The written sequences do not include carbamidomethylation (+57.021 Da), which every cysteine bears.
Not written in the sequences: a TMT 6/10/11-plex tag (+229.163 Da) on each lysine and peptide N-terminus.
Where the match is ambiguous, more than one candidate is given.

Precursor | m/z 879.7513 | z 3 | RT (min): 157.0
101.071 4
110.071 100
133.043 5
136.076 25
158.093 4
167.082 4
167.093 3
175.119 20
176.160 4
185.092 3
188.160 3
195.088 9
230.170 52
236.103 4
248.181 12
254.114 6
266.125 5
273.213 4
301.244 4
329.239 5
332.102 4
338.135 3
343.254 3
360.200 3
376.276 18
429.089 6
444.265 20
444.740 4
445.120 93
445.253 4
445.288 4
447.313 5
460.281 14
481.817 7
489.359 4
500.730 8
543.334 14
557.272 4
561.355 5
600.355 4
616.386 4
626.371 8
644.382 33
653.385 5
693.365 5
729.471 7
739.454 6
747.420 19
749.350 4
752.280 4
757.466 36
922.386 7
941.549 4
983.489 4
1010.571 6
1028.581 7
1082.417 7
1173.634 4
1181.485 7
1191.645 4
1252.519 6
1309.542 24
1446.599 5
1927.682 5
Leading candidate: VDVTLPSSYHGAVCGLCGNMDR (almost certain)
Mods: only the fixed ones
Elemental formula: C107[13C]4H178N31[15N]O36S3
Monoisotopic mass: 2636.2348 Da
Precursor mass error: -1.0 ppm
Bond coverage: 15 of 21
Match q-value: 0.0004
Protein: IgGFc-binding protein (FCGBP, Q9Y6R7)
Measured neutral mass: 2636.232 Da
Order not shown by the fragments: P6-S7, G15-L16, C17-D21
Peak labels: y1+ (175.119), y6+ (752.280), y8+ (922.386), y9+ (1082.417), y10+ (1181.485), y11+ (1252.519), y12+ (1309.542), y13+ (1446.599), b1+ (329.239), b2+ (444.265), b3+ (543.334), b4+ (644.382), b5+ (757.466), b7+ (941.549), b8+ (1028.581), b9+ (1191.645), b11++ (693.365), y1-NH3+ (158.093), b4-H2O+ (626.371), b5-H2O+ (739.454), b8-H2O+ (1010.571), b9-H2O+ (1173.634), a1+ (301.244), a4+ (616.386), a5+ (729.471), internal-PS-H2O (167.082), internal-HG-CO (167.093), internal-PS (185.092), internal-HG (195.088), internal-HGA (266.125), internal-CGN (332.102), internal-SSY (338.135), imm. H (110.071), imm. C(cam) (133.043), imm. Y (136.076), cleaved tag (230.170)

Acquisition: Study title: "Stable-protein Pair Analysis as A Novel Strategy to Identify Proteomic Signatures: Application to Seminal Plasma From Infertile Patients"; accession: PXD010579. This one is from Homo sapiens. Conditions of this sample: material: seminal plasma. Protease used: trypsin. Mass spectrometer: LTQ Orbitrap Velos. Fragmentation method: HCD.